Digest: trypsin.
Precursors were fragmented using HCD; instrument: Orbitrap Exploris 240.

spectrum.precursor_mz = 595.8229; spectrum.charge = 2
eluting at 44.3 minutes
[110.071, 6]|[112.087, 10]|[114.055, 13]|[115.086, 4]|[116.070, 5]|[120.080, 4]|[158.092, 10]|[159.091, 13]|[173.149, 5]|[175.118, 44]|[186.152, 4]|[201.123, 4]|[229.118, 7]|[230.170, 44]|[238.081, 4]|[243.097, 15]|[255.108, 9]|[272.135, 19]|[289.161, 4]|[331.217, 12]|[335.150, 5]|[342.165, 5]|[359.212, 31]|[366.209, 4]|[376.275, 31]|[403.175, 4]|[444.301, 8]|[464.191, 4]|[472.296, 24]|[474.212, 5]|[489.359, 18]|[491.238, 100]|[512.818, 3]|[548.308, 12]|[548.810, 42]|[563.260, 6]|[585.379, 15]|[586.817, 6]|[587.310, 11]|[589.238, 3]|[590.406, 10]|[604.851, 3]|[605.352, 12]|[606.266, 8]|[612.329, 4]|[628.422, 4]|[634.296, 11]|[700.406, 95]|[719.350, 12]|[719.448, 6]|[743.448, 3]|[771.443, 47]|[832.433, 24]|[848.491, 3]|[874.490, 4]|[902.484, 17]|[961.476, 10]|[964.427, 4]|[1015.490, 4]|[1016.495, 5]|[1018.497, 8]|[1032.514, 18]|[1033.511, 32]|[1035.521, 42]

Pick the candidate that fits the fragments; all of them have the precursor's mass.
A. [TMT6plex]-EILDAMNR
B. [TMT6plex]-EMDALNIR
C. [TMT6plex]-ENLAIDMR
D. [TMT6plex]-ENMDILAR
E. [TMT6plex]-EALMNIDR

Result: A, [TMT6plex]-EILDAMNR. Count of matched b and y ions: 12 for A, 3 for B, 3 for C, 3 for D and 3 for E.

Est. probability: 99%
Fragment ions: {"112.087": "imm R-NH3", "158.092": "y1-NH3", "175.118": "y1", "201.123": "internal LD-CO", "229.118": "internal LD", "230.170": "tag ion", "272.135": "y2-NH3", "289.161": "y2", "331.217": "a1", "359.212": "b1", "403.175": "y3-NH3", "444.301": "a2", "472.296": "b2", "474.212": "y4-NH3", "491.238": "y4", "585.379": "b3", "586.817": "precursor-H2O++", "587.310": "precursor-NH3++", "589.238": "y5-NH3", "606.266": "y5", "700.406": "b4", "719.350": "y6", "743.448": "a5", "771.443": "b5", "832.433": "y7", "874.490": "a6", "902.484": "b6"}